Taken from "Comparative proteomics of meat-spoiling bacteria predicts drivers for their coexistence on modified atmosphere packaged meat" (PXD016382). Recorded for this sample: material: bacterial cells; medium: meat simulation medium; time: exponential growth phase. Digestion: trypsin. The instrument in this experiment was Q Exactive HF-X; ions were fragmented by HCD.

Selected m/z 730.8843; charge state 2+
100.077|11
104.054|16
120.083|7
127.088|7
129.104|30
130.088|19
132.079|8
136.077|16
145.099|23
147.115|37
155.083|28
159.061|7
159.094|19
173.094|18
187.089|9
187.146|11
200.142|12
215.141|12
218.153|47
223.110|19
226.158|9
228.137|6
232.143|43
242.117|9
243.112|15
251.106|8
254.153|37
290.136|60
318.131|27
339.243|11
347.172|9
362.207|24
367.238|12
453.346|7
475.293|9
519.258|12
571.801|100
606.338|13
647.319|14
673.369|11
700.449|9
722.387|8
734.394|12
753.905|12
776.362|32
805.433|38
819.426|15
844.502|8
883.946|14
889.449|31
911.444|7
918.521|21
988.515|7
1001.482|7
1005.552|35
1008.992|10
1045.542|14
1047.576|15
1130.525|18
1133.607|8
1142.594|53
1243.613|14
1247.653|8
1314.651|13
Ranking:
- DSDWILRDEIAK | very high
Modifications: none | Formula: C64H101N17O22 | Calculated mass: 1459.7307 Da | Precursor mass error: +16.0 ppm | Observed mass: 1459.754 Da | Stretches of unproven order: S2-I5, L6-D8
Peak annotations: 147.115 y1; 218.153 y2; 844.502 y7; 673.369 y11 2+; 1001.482 b8; 1130.525 b9; 1243.613 b10; 1314.651 b11; 129.104 y1-H2O; 130.088 y1-NH3; 200.142 y2-H2O; 159.094 immonium W
Further peaks fit a co-eluting peptide: LTNQSLAQMIGGTK, charge 2, m/z 731.40; its peaks: 215.141 b2; 362.207 y4; 475.293 y5; 606.338 y6; 734.394 y7; 805.433 y8; 918.521 y9; 1005.552 y10; 1133.607 y11; 1247.653 y12